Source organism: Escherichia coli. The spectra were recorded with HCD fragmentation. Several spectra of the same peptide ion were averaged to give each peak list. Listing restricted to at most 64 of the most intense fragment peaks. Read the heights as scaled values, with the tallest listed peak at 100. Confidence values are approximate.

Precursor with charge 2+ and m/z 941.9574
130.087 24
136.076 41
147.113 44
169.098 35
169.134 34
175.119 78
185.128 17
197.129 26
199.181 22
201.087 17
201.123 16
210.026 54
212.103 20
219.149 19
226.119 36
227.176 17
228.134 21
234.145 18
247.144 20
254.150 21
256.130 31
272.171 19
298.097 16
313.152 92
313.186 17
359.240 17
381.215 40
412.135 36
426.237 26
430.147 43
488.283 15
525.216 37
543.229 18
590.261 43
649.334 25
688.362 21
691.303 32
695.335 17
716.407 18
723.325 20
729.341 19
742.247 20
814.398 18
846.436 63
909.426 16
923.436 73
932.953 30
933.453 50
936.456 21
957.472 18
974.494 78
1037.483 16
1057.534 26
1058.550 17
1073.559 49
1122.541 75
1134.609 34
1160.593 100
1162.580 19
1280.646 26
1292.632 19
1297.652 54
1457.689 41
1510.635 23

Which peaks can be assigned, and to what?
{"1160.59": "y11", "313.15": "b3", "175.12": "y1", "974.49": "y9", "846.44": "y8", "1297.65": "y12", "933.45": "precursor-NH3²⁺", "1073.56": "y10", "1457.69": "y13", "256.13": "b2", "932.95": "precursor-H2O²⁺", "426.24": "b4", "649.33": "y12²⁺", "688.36": "y6", "228.13": "a2", "723.33": "b6", "729.34": "y13²⁺", "814.40": "y15²⁺", "957.47": "y9-NH3", "185.13": "internal LA", "695.34": "a6", "201.09": "internal AE", "359.24": "y3", "298.10": "internal C(cam)H", "1037.48": "b9", "909.43": "b8", "488.28": "y4"}

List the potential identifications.
1) (fo)-QVGLC(cam)HSVQGTAEELAR [almost certain]